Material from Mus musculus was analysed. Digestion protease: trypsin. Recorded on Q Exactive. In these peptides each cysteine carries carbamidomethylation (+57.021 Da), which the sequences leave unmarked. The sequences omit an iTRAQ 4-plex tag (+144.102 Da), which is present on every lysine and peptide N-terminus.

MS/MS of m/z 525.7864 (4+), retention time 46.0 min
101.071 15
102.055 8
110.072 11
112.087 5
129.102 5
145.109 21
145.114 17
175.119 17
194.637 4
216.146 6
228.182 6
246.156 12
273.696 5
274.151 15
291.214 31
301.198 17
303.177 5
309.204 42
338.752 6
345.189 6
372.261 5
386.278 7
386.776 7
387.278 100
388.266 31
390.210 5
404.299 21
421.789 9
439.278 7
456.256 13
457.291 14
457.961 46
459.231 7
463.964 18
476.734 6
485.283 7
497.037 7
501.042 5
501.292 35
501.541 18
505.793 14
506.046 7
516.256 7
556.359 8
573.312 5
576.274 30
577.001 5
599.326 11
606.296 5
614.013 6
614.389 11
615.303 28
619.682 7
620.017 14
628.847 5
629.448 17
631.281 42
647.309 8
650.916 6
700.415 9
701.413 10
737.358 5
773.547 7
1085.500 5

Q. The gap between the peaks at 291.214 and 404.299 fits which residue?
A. The two peaks differ by 113.085; this matches leucine or isoleucine (L/I), residue mass 113.084.

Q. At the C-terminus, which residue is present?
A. K (lysine).

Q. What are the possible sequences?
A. EANGDAGEKS[Phospho]PKLK
Probability: 99%
Alternative assignments: nothing close

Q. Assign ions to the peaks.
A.
mz,ion
387.28,y4++
631.28,b5
501.29,prec-H3PO4++++
291.21,y1
615.30,b10-H3PO4++
404.30,y2
145.11,tag ion
501.54,prec-H3PO4++++ 13C
274.15,b1
246.16,a1
421.79,y5-H3PO4++
102.06,Imm-E
516.26,b4
773.55,y4
459.23,b3
345.19,b2
650.92,y8-H3PO4++
338.75,y3++

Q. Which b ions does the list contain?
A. b1, b2, b3, b4 and b5.

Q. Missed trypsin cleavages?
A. 2 in total, after K9 and K12.